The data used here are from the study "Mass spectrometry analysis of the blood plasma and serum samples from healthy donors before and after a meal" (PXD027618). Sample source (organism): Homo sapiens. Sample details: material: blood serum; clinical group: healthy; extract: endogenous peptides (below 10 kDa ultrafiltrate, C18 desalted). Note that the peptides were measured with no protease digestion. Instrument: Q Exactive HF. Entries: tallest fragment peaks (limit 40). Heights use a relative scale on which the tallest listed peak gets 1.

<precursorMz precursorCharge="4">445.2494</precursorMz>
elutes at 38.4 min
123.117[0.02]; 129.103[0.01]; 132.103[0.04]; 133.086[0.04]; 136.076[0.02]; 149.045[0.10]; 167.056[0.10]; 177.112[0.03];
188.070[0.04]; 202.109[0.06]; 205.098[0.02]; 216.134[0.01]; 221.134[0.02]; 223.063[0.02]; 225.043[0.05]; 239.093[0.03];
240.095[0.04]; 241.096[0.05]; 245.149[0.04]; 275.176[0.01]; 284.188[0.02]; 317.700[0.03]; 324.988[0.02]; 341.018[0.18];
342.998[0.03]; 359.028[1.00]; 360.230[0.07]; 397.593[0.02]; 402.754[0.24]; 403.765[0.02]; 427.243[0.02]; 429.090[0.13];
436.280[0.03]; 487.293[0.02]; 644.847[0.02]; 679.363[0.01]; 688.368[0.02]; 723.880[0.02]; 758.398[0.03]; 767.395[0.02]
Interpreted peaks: 132.103 = y1, 216.134 = b2, 487.293 = b8^2, 644.847 = b10^2, 679.363 = b11-H2O^2, 688.368 = b11^2, 723.880 = b12^2, 758.398 = b13-H2O^2, 767.395 = b13^2
Best hit: SKITHRIHWESASLL (probable)
Mods: none | Calculated monoisotopic mass: 1776.9635 Da | Error: +2.8 ppm | Intensity explained: 7% | Cleavages seen: 7 of 14 | Observed mass: 1776.968 Da